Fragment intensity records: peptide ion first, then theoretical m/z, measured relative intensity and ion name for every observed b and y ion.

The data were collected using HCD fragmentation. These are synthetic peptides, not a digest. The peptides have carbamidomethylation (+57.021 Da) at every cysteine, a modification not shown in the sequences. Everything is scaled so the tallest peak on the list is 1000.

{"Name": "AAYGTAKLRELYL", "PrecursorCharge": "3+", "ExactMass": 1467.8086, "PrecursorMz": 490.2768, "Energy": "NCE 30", "peaks": [[132.102, 200, "y1+"], [143.081, 320, "b2+"], [295.165, 170, "y2+"], [306.145, 10, "b3+"], [467.790, 50, "y7++"], [503.308, 160, "y8++"], [531.291, 60, "b10++"], [553.832, 110, "y9++"], [582.343, 520, "y10++"], [587.833, 40, "b11++"], [663.874, 1000, "y11++"], [669.364, 40, "b12++"], [693.393, 70, "y5+"], [699.393, 360, "y12++"], [806.477, 160, "y6+"], [934.572, 110, "y7+"], [1005.609, 100, "y8+"], [1106.657, 40, "y9+"], [1163.678, 40, "y10+"]]}

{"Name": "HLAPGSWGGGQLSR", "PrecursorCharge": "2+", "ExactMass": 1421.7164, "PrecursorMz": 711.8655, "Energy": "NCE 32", "peaks": [[175.119, 50, "y1+"], [251.150, 730, "b2+"], [322.187, 210, "b3+"], [551.275, 130, "y11++"], [586.794, 80, "y12++"], [617.337, 10, "y6+"], [674.358, 90, "y7+"], [860.437, 50, "y8+"], [947.469, 50, "y9+"], [1004.491, 90, "y10+"], [1101.544, 1000, "y11+"], [1172.581, 650, "y12+"], [1285.665, 120, "y13+"]]}

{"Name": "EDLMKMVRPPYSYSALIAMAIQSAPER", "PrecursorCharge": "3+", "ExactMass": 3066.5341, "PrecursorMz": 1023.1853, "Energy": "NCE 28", "peaks": [[175.119, 200, "y1+"], [245.077, 167, "b2+"], [358.161, 367, "b3+"], [401.214, 233, "y3+"], [472.251, 133, "y4+"], [489.201, 33, "b4+"], [559.283, 200, "y5+"], [617.296, 67, "b5+"], [680.841, 33, "b11++"], [687.342, 367, "y6+"], [724.357, 33, "b12++"], [748.337, 133, "b6+"], [800.426, 500, "y7+"], [847.405, 67, "b7+"], [849.405, 167, "b14++"], [854.440, 67, "y16++"], [871.463, 500, "y8+"], [884.923, 500, "b15++"], [941.466, 500, "b16++"], [984.498, 100, "y18++"], [998.008, 233, "b17++"], [1002.504, 667, "y9+"], [1003.506, 433, "b8+"], [1033.025, 67, "y19++"], [1033.526, 333, "b18++"], [1073.541, 1000, "y10+"], [1099.046, 67, "b19++"], [1111.075, 67, "y20++"], [1134.565, 100, "b20++"], [1160.609, 133, "y21++"], [1186.625, 467, "y11+"], [1226.130, 267, "y22++"], [1255.136, 33, "b22++"], [1290.177, 233, "y23++"], [1298.652, 33, "b23++"], [1299.709, 167, "y12+"], [1355.698, 67, "y24++"], [1360.675, 167, "b11+"], [1457.778, 67, "y14+"]]}

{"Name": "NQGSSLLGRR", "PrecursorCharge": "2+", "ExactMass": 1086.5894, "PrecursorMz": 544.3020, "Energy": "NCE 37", "peaks": [[175.119, 1000, "y1+"], [243.109, 640, "b2+"], [300.130, 160, "b3+"], [307.708, 30, "y5++"], [351.224, 60, "y6++"], [387.162, 40, "b4+"], [388.242, 110, "y3+"], [394.741, 80, "y7++"], [423.251, 190, "y8++"], [487.281, 410, "y9++"], [501.326, 130, "y4+"], [614.410, 50, "y5+"], [700.362, 30, "b7+"], [701.442, 120, "y6+"], [788.474, 100, "y7+"], [845.495, 460, "y8+"], [913.485, 170, "b9+"], [973.554, 40, "y9+"]]}

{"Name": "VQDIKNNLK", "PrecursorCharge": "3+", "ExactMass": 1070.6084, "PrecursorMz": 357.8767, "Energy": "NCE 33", "peaks": [[147.113, 1000, "y1+"], [228.134, 190, "b2+"], [260.197, 300, "y2+"], [308.692, 120, "y5++"], [343.161, 160, "b3+"], [365.235, 200, "y6++"], [374.240, 220, "y3+"], [422.748, 120, "y7++"], [488.283, 690, "y4+"], [616.378, 830, "y5+"], [698.383, 30, "b6+"], [729.462, 140, "y6+"], [844.489, 90, "y7+"]]}

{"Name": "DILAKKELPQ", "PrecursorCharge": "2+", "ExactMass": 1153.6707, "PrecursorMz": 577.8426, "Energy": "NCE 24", "peaks": [[147.076, 170, "y1+"], [229.118, 500, "b2+"], [244.129, 1000, "y2+"], [342.202, 320, "b3+"], [357.213, 100, "y3+"], [371.727, 20, "y6++"], [407.245, 80, "y7++"], [413.239, 140, "b4+"], [463.787, 830, "y8++"], [504.808, 120, "b9++"], [520.329, 320, "y9++"], [541.334, 40, "b5+"], [614.351, 160, "y5+"], [669.429, 40, "b6+"], [742.446, 230, "y6+"], [798.472, 100, "b7+"], [813.483, 380, "y7+"], [911.556, 710, "b8+"], [926.567, 230, "y8+"]]}

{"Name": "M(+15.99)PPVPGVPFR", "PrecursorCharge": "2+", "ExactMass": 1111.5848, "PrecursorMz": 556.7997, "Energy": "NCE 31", "peaks": [[175.119, 60, "y1+"], [245.095, 100, "b2+"], [336.695, 230, "y6++"], [342.148, 40, "b3+"], [419.240, 100, "y3+"], [434.756, 20, "y8++"], [441.217, 140, "b4+"], [483.282, 230, "y9++"], [518.309, 10, "y4+"], [575.330, 40, "y5+"], [672.383, 1000, "y6+"], [694.359, 20, "b7+"], [771.451, 70, "y7+"], [868.504, 650, "y8+"], [965.557, 100, "y9+"]]}

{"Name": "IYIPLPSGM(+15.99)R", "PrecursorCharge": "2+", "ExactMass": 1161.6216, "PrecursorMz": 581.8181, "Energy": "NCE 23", "peaks": [[277.155, 740, "b2+"], [282.134, 10, "y5++"], [387.202, 300, "y7++"], [390.239, 250, "b3+"], [443.744, 270, "y8++"], [487.292, 20, "b4+"], [563.261, 130, "y5+"], [600.376, 20, "b5+"], [676.345, 20, "y6+"], [773.397, 1000, "y7+"], [886.482, 80, "y8+"]]}

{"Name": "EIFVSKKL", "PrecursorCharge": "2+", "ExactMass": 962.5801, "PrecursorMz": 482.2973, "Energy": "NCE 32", "peaks": [[132.102, 130, "y1+"], [243.134, 430, "b2+"], [260.197, 520, "y2+"], [287.700, 30, "y5++"], [361.234, 360, "y6++"], [388.292, 200, "y3+"], [390.202, 110, "b3+"], [416.750, 110, "b7++"], [417.776, 60, "y7++"], [475.324, 850, "y4+"], [574.392, 550, "y5+"], [721.461, 1000, "y6+"], [832.493, 100, "b7+"], [834.545, 30, "y7+"]]}

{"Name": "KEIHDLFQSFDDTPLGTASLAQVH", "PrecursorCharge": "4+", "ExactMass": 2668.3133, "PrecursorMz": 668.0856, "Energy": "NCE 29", "peaks": [[156.077, 1000, "y1+"], [255.145, 156, "y2+"], [284.166, 31, "y5++"], [363.201, 31, "y7++"], [383.204, 94, "y3+"], [442.237, 94, "b7++"], [454.241, 344, "y4+"], [506.267, 188, "b8++"], [508.288, 62, "b4+"], [547.304, 94, "y11++"], [549.783, 94, "b9++"], [567.325, 125, "y5+"], [623.315, 125, "b5+"], [654.357, 406, "y6+"], [680.830, 62, "b11++"], [725.394, 156, "y7+"], [736.399, 94, "b6+"], [738.344, 156, "b12++"], [788.868, 469, "b13++"], [826.442, 94, "y8+"], [837.394, 62, "b14++"], [883.463, 250, "y9+"], [893.936, 125, "y17++"], [922.447, 94, "b16++"], [996.547, 62, "y10+"]]}

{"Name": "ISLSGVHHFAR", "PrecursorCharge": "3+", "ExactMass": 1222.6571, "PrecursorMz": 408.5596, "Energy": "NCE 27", "peaks": [[175.119, 70, "y1+"], [201.123, 220, "b2+"], [246.156, 70, "y2+"], [265.645, 30, "y4++"], [334.175, 220, "y5++"], [383.709, 30, "y6++"], [393.224, 120, "y3+"], [412.220, 150, "y7++"], [455.736, 600, "y8++"], [512.278, 480, "y9++"], [530.283, 290, "y4+"], [555.794, 1000, "y10++"], [667.342, 260, "y5+"], [766.411, 20, "y6+"], [823.432, 70, "y7+"], [910.464, 170, "y8+"]]}

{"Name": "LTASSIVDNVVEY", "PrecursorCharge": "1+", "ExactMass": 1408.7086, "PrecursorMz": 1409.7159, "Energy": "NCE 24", "peaks": [[373.208, 20, "b4+"], [410.192, 20, "y3+"], [460.240, 50, "b5+"], [573.324, 150, "b6+"], [623.304, 20, "y5+"], [672.393, 180, "b7+"], [738.330, 30, "y6+"], [787.420, 210, "b8+"], [837.399, 120, "y7+"], [901.463, 210, "b9+"], [950.483, 50, "y8+"], [1000.531, 1000, "b10+"], [1037.515, 20, "y9+"], [1099.599, 380, "b11+"], [1124.547, 20, "y10+"], [1195.584, 20, "y11+"], [1228.642, 260, "b12+"]]}

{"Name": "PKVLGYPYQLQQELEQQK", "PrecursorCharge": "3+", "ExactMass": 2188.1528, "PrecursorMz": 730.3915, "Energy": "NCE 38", "peaks": [[147.113, 210, "y1+"], [226.155, 590, "b2+"], [275.171, 240, "y2+"], [325.223, 260, "b3+"], [378.226, 110, "b7++"], [403.230, 310, "y3+"], [438.307, 150, "b4+"], [459.758, 20, "b8++"], [495.329, 120, "b5+"], [523.787, 40, "b9++"], [532.273, 450, "y4+"], [645.357, 430, "y5+"], [658.392, 1000, "b6+"], [755.445, 90, "b7+"], [774.399, 370, "y6+"], [902.458, 250, "y7+"], [918.508, 250, "b8+"], [1030.516, 140, "y8+"], [1046.567, 210, "b9+"], [1143.600, 170, "y9+"], [1159.651, 70, "b10+"], [1271.659, 30, "y10+"]]}